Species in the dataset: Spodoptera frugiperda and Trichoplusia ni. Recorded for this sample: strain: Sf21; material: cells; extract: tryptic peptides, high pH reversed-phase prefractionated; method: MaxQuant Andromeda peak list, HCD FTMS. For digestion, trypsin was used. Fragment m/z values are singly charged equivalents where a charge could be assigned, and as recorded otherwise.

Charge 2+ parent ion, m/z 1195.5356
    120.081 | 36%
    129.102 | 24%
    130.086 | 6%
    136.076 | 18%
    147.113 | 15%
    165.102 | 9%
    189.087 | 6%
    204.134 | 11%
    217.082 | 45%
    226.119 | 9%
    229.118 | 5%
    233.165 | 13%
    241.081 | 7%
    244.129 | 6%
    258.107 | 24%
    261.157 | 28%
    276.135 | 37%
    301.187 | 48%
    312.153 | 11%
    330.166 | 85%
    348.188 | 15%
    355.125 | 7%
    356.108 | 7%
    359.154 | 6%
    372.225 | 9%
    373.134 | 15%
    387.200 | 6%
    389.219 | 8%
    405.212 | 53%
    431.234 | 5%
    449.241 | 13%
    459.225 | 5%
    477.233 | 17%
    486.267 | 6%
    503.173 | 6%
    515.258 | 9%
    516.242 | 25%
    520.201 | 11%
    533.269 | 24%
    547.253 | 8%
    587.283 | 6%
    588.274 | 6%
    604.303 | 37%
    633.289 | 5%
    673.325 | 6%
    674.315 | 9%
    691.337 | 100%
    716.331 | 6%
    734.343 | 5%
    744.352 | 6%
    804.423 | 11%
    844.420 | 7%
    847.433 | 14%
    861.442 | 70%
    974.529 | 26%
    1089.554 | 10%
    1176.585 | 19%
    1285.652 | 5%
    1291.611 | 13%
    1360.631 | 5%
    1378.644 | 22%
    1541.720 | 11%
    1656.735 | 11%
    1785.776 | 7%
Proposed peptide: TDLFQEDYSDSDIGISAQGSNK [99%]
Calculated monoisotopic mass: 2389.0557 Da; Precursor error: +0.4 ppm; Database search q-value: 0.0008; Organism: Spodoptera frugiperda; Residues whose order the peaks leave open: T1-D2
Matched peaks: 120.08 Imm-F, 129.10 y(1)-H2O+, 130.09 y(1)-NH3+, 136.08 Imm-Y, 147.11 y(1)+, 189.09 a(2)+, 217.08 b(2)+, 229.12 int. DL, 244.13 y(2)-NH3+, 258.11 int. QE, 261.16 y(2)+, 276.14 int. FQ, 312.15 b(3)-H2O+, 330.17 b(3)+, 348.19 y(3)+, 355.13 int. QED-H2O, 373.13 int. QED, 387.20 y(4)-H2O+, 389.22 int. LFQ, 405.21 y(4)+, 449.24 a(4)+, 459.23 b(4)-H2O+, 477.23 b(4)+, 515.26 y(5)-H2O+, 516.24 y(5)-NH3+, 520.20 int. FQED, 533.27 y(5)+, 587.28 b(5)-H2O+, 604.30 y(6)+, 673.33 y(7)-H2O+, 674.32 y(7)-NH3+, 691.34 y(7)+, 716.33 b(6)-H2O+, 734.34 b(6)+, 804.42 y(8)+, 844.42 y(9)-NH3+, 861.44 y(9)+, 974.53 y(10)+, 1089.55 y(11)+, 1176.59 y(12)+, 1291.61 y(13)+, 1360.63 y(14)-H2O+, 1378.64 y(14)+, 1541.72 y(15)+, 1656.74 y(16)+, 1785.78 y(17)+